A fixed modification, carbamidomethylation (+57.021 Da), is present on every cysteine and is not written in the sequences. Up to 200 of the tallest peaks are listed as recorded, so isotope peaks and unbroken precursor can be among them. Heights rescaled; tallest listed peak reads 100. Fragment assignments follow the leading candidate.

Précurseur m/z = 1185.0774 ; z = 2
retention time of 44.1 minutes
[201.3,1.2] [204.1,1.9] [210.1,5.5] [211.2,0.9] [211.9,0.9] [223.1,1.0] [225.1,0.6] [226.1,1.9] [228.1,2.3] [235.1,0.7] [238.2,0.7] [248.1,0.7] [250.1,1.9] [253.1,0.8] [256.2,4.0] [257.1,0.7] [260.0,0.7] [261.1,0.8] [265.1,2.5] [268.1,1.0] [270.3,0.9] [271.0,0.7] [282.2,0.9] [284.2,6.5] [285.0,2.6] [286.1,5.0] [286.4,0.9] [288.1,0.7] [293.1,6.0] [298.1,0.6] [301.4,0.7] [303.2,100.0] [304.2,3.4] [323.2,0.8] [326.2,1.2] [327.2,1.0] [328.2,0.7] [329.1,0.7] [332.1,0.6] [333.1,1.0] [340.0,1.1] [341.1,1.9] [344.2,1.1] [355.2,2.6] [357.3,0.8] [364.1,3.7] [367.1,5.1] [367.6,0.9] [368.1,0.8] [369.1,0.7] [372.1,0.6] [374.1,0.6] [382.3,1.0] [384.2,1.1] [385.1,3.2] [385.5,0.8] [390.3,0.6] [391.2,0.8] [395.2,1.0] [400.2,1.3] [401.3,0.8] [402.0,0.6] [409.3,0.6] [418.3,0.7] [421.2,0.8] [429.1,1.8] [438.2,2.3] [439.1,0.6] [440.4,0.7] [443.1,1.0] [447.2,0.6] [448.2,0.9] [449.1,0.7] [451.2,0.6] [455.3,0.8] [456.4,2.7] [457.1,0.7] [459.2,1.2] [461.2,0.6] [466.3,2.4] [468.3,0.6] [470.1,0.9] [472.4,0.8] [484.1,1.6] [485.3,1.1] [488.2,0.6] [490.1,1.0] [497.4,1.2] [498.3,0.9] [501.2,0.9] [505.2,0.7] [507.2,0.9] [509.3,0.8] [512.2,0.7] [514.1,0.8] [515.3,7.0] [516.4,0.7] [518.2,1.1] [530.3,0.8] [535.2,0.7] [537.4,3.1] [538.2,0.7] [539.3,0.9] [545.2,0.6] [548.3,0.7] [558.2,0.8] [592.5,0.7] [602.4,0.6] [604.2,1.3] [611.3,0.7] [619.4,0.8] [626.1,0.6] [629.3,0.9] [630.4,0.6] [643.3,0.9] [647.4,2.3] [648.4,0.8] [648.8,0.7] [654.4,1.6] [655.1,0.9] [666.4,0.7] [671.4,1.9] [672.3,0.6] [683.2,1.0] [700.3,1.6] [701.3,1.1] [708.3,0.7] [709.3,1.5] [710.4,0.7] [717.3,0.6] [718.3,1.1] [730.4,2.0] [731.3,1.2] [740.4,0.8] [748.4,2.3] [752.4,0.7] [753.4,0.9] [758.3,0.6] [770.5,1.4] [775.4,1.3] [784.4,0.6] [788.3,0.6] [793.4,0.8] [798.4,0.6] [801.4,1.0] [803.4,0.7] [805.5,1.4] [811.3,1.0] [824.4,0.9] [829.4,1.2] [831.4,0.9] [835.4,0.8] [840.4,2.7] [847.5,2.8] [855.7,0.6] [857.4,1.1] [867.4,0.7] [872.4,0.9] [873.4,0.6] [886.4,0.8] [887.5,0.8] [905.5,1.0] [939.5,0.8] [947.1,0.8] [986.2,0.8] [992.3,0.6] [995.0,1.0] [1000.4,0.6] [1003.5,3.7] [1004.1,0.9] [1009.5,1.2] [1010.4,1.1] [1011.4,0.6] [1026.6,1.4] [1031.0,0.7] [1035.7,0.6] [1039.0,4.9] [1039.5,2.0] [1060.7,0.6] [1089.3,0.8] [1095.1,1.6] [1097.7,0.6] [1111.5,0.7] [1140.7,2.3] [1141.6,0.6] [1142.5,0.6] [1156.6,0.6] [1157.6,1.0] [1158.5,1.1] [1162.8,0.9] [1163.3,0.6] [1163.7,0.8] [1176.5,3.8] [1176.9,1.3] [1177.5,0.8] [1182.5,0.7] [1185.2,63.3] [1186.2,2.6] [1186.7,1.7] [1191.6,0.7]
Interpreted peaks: 303.2: y2, 515.3: y4, 1003.5: y16++, 1039.0: y17++, 293.1: b2, 364.1: b3, 647.4: b5, 748.4: b6, 847.5: b7, 840.4: y7-NH3, 1140.7: y9-NH3, 265.1: a2, 516.4: y4 isotope, 648.4: b5 isotope, 1141.6: y9-NH3 isotope
Shortlist:
* YEAPWTVYAMNWSVRPDKR (99%)
Precursor mass error: -0.9 ppm | Matched intensity: 34% | Protein match: DDB1- and CUL4-associated factor 7 (DCAF7, P61962) | Residues: 13-31 | Organism: Homo sapiens | Order not shown by the fragments: Y1-E2, P4-W5, Y8-R15, P16-D17, K18-R19

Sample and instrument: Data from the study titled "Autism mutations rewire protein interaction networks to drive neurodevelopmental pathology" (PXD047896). Origin (species): Homo sapiens. Sample conditions: method: Orbitrap Fusion Lumos, label-free. Protease for the digest: trypsin. The fragmentation method was HCD. Fragment tolerance: 0.5 m/z.